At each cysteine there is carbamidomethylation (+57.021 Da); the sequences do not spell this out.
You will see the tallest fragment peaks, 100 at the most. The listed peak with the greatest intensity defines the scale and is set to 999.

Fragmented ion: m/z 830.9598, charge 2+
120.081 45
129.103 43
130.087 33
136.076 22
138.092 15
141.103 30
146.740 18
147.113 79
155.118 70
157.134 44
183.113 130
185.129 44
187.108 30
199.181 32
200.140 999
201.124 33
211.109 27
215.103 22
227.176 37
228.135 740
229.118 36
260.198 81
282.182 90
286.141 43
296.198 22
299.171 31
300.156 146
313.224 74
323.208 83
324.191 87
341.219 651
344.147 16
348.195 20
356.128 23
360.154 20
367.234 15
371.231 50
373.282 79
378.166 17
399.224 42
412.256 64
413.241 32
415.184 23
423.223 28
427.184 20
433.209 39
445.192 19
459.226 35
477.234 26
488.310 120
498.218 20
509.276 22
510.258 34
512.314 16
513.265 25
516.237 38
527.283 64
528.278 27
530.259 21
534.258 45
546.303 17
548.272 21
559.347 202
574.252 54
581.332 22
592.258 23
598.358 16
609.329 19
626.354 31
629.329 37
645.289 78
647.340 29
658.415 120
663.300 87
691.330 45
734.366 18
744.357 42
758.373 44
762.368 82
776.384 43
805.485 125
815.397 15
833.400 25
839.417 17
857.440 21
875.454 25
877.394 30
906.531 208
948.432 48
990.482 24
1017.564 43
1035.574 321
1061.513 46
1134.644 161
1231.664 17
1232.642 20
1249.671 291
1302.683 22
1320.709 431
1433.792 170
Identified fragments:
ion	m/z
immonium F	120.081
y1-H2O	129.103
y1-NH3	130.087
y1	147.113
int. LA-CO	157.134
int. LA	185.129
int. DV-CO	187.108
int. LL-CO	199.181
a2	200.140
int. VE-CO	201.124
b2-NH3	211.109
int. DV	215.103
int. LL	227.176
b2	228.135
int. VE	229.118
y2	260.198
int. ADV	286.141
int. LAD	300.156
a3	313.224
b3-H2O	323.208
b3-NH3	324.191
b3	341.219
int. DVE	344.147
int. TFV	348.195
int. ETF-H2O	360.154
y3	373.282
int. ETF	378.166
int. LADV	399.224
b4	412.256
int. LLAD	413.241
int. ADVE	415.184
int. FVAD	433.209
int. DVET	445.192
int. VETF	477.234
y4	488.310
b5-H2O	509.276
b5-NH3	510.258
b5	527.283
y5	559.347
a6	598.358
b6-NH3	609.329
b6	626.354
y6	658.415
y7	805.485
b8-NH3	839.417
y8	906.531
y9-H2O	1017.564
y9	1035.574
y10	1134.644
y11-H2O	1231.664
y11-NH3	1232.642
y11	1249.671
y12	1320.709
y13	1433.792
Ranked matches:
1. NLLADVETFVADILK (very high, 99%)
PTMs: none | Calculated monoisotopic mass: 1659.9083 Da | Precursor mass error: -2.0 ppm | Explained intensity: 79% | Bond coverage: 13 of 14 | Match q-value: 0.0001 | From protein: Src kinase-associated phosphoprotein 2 (SKAP2, O75563) | Species: Homo sapiens | Residues whose order the peaks leave open: N1-L2

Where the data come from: Organism(s): Homo sapiens. Experimental condition: time: 7 h; method: label-free. Protein digestion was performed with trypsin. The fragmentation method was HCD.